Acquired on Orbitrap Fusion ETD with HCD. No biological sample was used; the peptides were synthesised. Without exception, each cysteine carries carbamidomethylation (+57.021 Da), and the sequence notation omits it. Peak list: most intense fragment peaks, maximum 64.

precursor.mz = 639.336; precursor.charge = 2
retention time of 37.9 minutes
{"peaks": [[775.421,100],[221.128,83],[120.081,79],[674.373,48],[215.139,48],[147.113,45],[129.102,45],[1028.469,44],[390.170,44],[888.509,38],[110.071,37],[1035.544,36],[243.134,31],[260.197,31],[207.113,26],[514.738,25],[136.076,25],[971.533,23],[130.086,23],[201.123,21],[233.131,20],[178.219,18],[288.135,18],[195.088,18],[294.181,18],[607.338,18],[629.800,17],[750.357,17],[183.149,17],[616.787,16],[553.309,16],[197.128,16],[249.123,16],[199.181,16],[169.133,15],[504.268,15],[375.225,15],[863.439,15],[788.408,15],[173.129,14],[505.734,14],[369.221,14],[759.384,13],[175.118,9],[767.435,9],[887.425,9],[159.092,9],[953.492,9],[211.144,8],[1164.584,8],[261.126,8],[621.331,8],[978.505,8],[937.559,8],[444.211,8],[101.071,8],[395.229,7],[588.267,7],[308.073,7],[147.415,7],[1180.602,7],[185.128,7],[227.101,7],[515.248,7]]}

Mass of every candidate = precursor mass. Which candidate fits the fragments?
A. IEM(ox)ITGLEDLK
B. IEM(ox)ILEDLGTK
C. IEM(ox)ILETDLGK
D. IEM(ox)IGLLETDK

Option A, IEM(ox)ITGLEDLK.

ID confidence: confident, 99%
Marked peaks: 129.102 y1-H2O, 130.086 y1-NH3, 147.113 y1, 215.139 a2, 243.134 b2, 260.197 y2, 375.225 y3, 390.170 b3, 504.268 y4, 607.338 precursor-CH4SO++, 674.373 y6, 775.421 y7, 888.509 y8, 971.533 y9-CH4SO, 1035.544 y9, 1164.584 y10